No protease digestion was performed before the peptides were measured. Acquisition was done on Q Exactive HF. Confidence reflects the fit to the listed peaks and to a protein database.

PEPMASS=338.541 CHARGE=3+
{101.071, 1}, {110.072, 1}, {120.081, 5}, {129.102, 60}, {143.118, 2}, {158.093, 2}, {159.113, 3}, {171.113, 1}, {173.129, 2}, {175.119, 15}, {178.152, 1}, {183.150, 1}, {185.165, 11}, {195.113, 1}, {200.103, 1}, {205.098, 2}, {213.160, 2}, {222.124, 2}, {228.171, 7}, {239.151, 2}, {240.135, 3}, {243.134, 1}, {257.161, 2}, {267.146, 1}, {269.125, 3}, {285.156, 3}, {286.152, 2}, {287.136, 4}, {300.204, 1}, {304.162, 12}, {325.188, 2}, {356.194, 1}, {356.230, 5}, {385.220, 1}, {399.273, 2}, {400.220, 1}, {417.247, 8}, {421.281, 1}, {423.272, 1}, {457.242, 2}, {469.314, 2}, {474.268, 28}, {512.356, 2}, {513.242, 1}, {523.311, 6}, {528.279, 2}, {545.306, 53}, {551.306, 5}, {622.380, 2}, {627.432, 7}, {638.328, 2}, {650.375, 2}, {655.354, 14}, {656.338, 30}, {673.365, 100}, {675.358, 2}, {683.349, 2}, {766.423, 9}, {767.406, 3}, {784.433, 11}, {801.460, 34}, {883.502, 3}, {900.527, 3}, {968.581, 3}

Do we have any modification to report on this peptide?
No reportable modification.

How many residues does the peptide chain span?
The peptide is 9 residues long.

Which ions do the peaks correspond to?
* 175.119 = y1
* 304.162 = y2
* 417.247 = y3
* 474.268 = y4
* 545.306 = y5
* 673.365 = y6
* 801.460 = y7
* 900.527 = y8
* 213.160 = b2
* 469.314 = b4
* 158.093 = y1-NH3
* 286.152 = y2-H2O
* 287.136 = y2-NH3
* 400.220 = y3-NH3
* 457.242 = y4-NH3
* 528.279 = y5-NH3
* 655.354 = y6-H2O
* 656.338 = y6-NH3
* 784.433 = y7-NH3
* 883.502 = y8-NH3
* 185.165 = a2
* 143.118 = int GL-CO
* 171.113 = int GL
* 200.103 = int QA
* 228.171 = int VK
* 243.134 = int LE
* 257.161 = int KQ
* 356.230 = int VKQ
* 385.220 = int KQAG
* 101.071 = immonium Q

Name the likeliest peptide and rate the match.
IVKQAGLER (confidence 99%)

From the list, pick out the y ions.
y1, y2, y3, y4, y5, y6, y7 and y8.

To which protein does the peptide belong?
Heterogeneous nuclear ribonucleoprotein F (HNRNPF, P52597), residues 222 to 230.